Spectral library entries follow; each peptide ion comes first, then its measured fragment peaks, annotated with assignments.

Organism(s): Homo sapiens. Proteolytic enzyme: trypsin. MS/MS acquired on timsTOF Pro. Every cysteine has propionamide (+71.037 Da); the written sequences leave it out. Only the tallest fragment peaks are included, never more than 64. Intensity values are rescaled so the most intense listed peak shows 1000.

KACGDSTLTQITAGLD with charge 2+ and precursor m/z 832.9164
230.1161 / 97,
247.1310 / 77 <y_2>,
315.2057 / 69,
325.1867 / 74 <int. LTQ-18>,
343.1996 / 159 <int. LTQ>,
375.1856 / 115 <y_4>,
428.2536 / 76,
465.7230 / 146 <b_9-18^2+>,
476.2367 / 301 <y_5>,
513.3405 / 93,
523.3296 / 117,
529.7551 / 160 <b_10-18^2+>,
538.7568 / 241 <b_10^2+>,
539.2479 / 83,
546.2410 / 65 <b_5>,
573.3102 / 101,
579.2953 / 82,
579.8026 / 141,
580.2786 / 69,
582.3038 / 110,
586.3041 / 102 <b_11-18^2+>,
589.3168 / 102 <y_6>,
591.3179 / 129,
595.2998 / 229 <b_11^2+>,
608.8163 / 76,
619.3065 / 71,
628.3267 / 63,
636.8217 / 112 <b_12-18^2+>,
637.3162 / 227 <b_12-17^2+>,
645.8220 / 206 <b_12^2+>,
650.3231 / 63,
658.3398 / 111,
664.3320 / 65,
672.3395 / 204 <b_13-18^2+>,
681.3390 / 133 <b_13^2+>,
683.3337 / 83,
696.8528 / 64,
699.3647 / 72 <y_7-18>,
700.8438 / 143 <b_14-18^2+>,
701.2869 / 76,
701.3340 / 67 <b_14-17^2+>,
709.8519 / 281 <b_14^2+>,
710.3512 / 281 <b_14^2+ 13C>,
718.3828 / 99,
719.3749 / 157,
734.3157 / 98 <b_7>,
757.8917 / 67 <b_15-17^2+>,
766.3862 / 133 <b_15^2+>,
787.4147 / 125,
819.4055 / 82 <a_8>,
847.3936 / 322 <b_8>,
882.4477 / 70,
948.4422 / 310 <b_9>,
961.4659 / 82,
962.4694 / 83,
962.5287 / 1000,
1058.4886 / 65 <b_10-18>,
1076.5061 / 502 <b_10>,
1089.5417 / 140,
1125.5941 / 403,
1161.5887 / 83 <a_11>,
1189.5862 / 356 <b_11>,
1290.6273 / 110 <b_12>,
1418.6901 / 152 <b_14>
How sure: 99%

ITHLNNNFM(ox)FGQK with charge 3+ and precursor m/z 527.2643
266.1693 / 138,
267.1167 / 156,
284.1823 / 149,
305.1653 / 126,
316.1700 / 118,
349.1878 / 148,
352.1951 / 249 <b_3>,
380.1993 / 258,
398.2190 / 269,
404.7026 / 174,
420.2015 / 112,
438.2102 / 137,
450.5498 / 127,
455.2419 / 513,
465.2840 / 274 <b_4>,
468.2917 / 163,
476.2620 / 144,
479.2322 / 137,
479.2613 / 839 <y_4>,
488.2408 / 181,
496.2911 / 416,
509.2316 / 150,
537.2791 / 151,
545.2744 / 141,
545.3557 / 119,
557.2452 / 125,
558.2901 / 502,
559.2853 / 156,
562.3035 / 234 <b_5-17>,
563.2995 / 130,
568.3199 / 637,
569.2908 / 139,
570.2578 / 168,
577.2595 / 118,
579.3267 / 238 <b_5>,
580.2913 / 171,
593.2840 / 144,
599.3375 / 182,
626.3013 / 491 <y_5>,
626.3350 / 346,
634.3395 / 140,
643.3601 / 728,
671.3664 / 147,
676.3434 / 164 <b_6-17>,
678.3000 / 127,
679.3636 / 120,
680.2953 / 154,
680.3417 / 150,
693.3341 / 151,
693.3649 / 318 <b_6>,
697.3618 / 641,
741.3817 / 123,
754.4161 / 126,
756.4403 / 249,
758.4054 / 1000,
759.4254 / 277,
773.3615 / 188 <y_6>,
807.4127 / 262 <b_7>,
808.4056 / 481,
824.3624 / 130,
826.4045 / 922,
885.4834 / 200,
889.4446 / 186,
939.4901 / 335
How sure: 99%

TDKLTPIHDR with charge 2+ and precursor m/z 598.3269
224.1391 / 31,
244.1317 / 28 <int. DK>,
249.1602 / 29,
300.1542 / 35,
327.1654 / 55 <b_3-18>,
331.1637 / 39,
345.1772 / 41 <b_3>,
348.1906 / 41,
363.1252 / 29,
367.1997 / 41,
394.2489 / 27,
400.1667 / 29,
411.1810 / 37,
427.2062 / 114 <y_3>,
430.2671 / 68 <a_4>,
440.2362 / 32,
440.2523 / 162 <b_4-18>,
442.2459 / 37,
446.2403 / 32,
449.2414 / 27,
458.2615 / 222 <b_4>,
474.2184 / 29,
478.7682 / 31,
480.2559 / 31,
482.2813 / 49,
490.2899 / 90 <y_8^2+>,
516.2916 / 56,
531.3143 / 45 <a_5>,
540.2939 / 104 <y_4>,
541.2876 / 130,
547.8047 / 87 <y_9^2+>,
550.8058 / 43,
559.3113 / 98 <b_5>,
562.3367 / 31,
580.2785 / 26,
580.3126 / 40,
585.5880 / 30,
589.8235 / 78 <p-17^2+>,
589.8407 / 37,
590.3173 / 105,
595.2320 / 34,
619.3278 / 26 <y_5-18>,
619.3451 / 35,
620.3113 / 90 <y_5-17>,
637.3427 / 1000 <y_5>,
654.3743 / 32,
655.3694 / 73,
655.3961 / 27,
694.3617 / 167,
718.4126 / 69,
720.3832 / 35 <y_6-18>,
721.3983 / 36,
727.4311 / 26,
738.3898 / 792 <y_6>,
741.4135 / 29,
773.4277 / 30,
828.5312 / 33,
834.4614 / 69 <y_7-17>,
841.4400 / 43,
847.4488 / 90,
849.4155 / 31,
851.4694 / 385 <y_7>,
918.4886 / 176,
979.5643 / 32 <y_8>
How sure: 99%

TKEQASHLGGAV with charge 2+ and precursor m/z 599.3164
311.0628 / 167,
332.1112 / 178,
342.1287 / 329,
358.6668 / 203,
365.2023 / 331,
384.7130 / 180,
392.1948 / 213,
403.0767 / 332,
404.1986 / 182,
427.2043 / 198,
446.1696 / 185,
448.1640 / 169,
487.2562 / 221 <b_4>,
489.1560 / 173,
497.2759 / 198,
497.6019 / 200,
498.2719 / 162,
501.2799 / 291,
505.2586 / 888 <b_10^2+>,
506.7604 / 272,
516.7025 / 195,
521.0959 / 211,
526.7772 / 182,
527.6903 / 173,
540.7759 / 548 <b_11^2+>,
548.2780 / 173,
548.7897 / 191 <y_11^2+>,
550.2747 / 167,
553.3113 / 427 <y_6>,
557.7223 / 169,
558.2661 / 552,
567.7191 / 196,
569.7697 / 164,
573.2042 / 173,
581.7903 / 173,
590.2569 / 214,
590.3180 / 254 <p-18^2+>,
590.7989 / 394 <p-17^2+>,
591.2847 / 180,
601.2554 / 382,
616.1562 / 182,
640.3499 / 260 <y_7>,
666.3170 / 403,
677.3453 / 224,
711.3731 / 743 <y_8>,
712.3660 / 219,
741.3979 / 332,
752.3765 / 167,
782.3828 / 437 <b_7>,
791.3984 / 208,
811.3683 / 187,
813.1922 / 201,
823.4185 / 257,
851.4003 / 398,
858.4482 / 226,
865.4022 / 182,
942.3045 / 167,
950.4600 / 326 <y_10-18>,
968.4747 / 1000 <y_10>,
969.4898 / 701,
997.5612 / 185,
1026.4893 / 228,
1072.5161 / 232,
1098.4973 / 203
How sure: 99%